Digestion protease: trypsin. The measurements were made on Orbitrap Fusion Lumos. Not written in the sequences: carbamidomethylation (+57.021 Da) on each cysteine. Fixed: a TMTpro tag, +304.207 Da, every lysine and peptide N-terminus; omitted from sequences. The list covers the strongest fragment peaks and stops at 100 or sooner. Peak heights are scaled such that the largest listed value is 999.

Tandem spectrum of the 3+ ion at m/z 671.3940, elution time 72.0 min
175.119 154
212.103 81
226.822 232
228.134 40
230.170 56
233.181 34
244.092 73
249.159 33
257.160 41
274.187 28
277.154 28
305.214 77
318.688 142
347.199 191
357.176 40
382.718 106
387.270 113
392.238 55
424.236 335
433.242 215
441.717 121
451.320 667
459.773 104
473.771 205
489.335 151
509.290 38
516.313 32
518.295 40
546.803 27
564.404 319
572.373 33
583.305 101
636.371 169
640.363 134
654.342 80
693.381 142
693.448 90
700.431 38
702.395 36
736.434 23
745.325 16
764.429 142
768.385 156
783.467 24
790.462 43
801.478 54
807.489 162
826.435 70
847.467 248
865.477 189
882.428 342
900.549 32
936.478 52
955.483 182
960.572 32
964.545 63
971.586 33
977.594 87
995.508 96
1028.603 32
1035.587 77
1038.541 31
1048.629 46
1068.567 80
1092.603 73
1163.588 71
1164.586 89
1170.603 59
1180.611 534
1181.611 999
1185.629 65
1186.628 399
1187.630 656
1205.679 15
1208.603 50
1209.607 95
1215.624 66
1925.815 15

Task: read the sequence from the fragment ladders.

The precursor m/z of 671.3940 at charge 3+ translates to a neutral mass of 2011.160 Da.

y series, read from the C-terminus, starting from water plus a proton (19.018):
y1 451.320: +432.302 = K(+304.21)
y2 564.404: +113.084 = L/I
y3 693.448: +129.044 = E
y4 807.489: +114.041 = N
y6 977.594: +170.105 = a gap (could be A + V, or G + L/I, in either order)
y7 1048.629: +71.035 = A
Step from the last y ion to MH+: 963.54 = an unassigned stretch

b series, read from the N-terminus, starting from a proton (1.007):
b2 489.335: +488.328 = a gap (could be A + L/I, after taking off the terminal +304.21, in either order)
b3 636.371: +147.036 = M(+15.99)
b? 764.429: +128.058 = a gap (could be Q, or A + G, in either order)
b? 865.477: +101.048 = T
b? 964.545: +99.068 = V
b? 1035.587: +71.042 = A
b? 1092.603: +57.016 = G
b? 1205.679: +113.076 = L/I

Together the steps give {488.328}M(+15.99){128.058}TVAGLNELK, with each open stretch written as its mass. L stands for leucine or isoleucine, which have the same mass.

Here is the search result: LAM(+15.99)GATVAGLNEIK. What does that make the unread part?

The gap of 488.328 is (+304.21)-LA, calculated 488.328.
The gap of 128.058 is GA, calculated 128.059.
Calculated mass 2011.163 Da; observed 2011.160 Da.

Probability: 99%
Peak annotations: 451.320 = y1 | 564.404 = y2 | 847.467 = b6-H2O | 865.477 = b6 | 636.371 = b3 | 807.489 = y4 | 489.335 = b2 | 764.429 = b5 | 693.448 = y3 | 977.594 = y6 | 1035.587 = b8 | 305.214 = cleaved tag | 1092.603 = b9 | 964.545 = b7 | 801.478 = b6-CH4SO | 1048.629 = y7 | 790.462 = y4-NH3 | 357.176 = int. LNE | 228.134 = int. VAG | 700.431 = b5-CH4SO | 572.373 = b3-CH4SO | 971.586 = b8-CH4SO | 1028.603 = b9-CH4SO | 900.549 = b7-CH4SO | 960.572 = y6-NH3 | 736.434 = a5 | 1205.679 = b10
Apparently also in the isolation window: TAYWELVR, 2+, precursor 671.38. Ions: 175.119 = y1 | 274.187 = y2 | 387.270 = y3 | 516.313 = y4 | 640.363 = b3 | 702.395 = y5 | 955.483 = b5 | 1068.567 = b6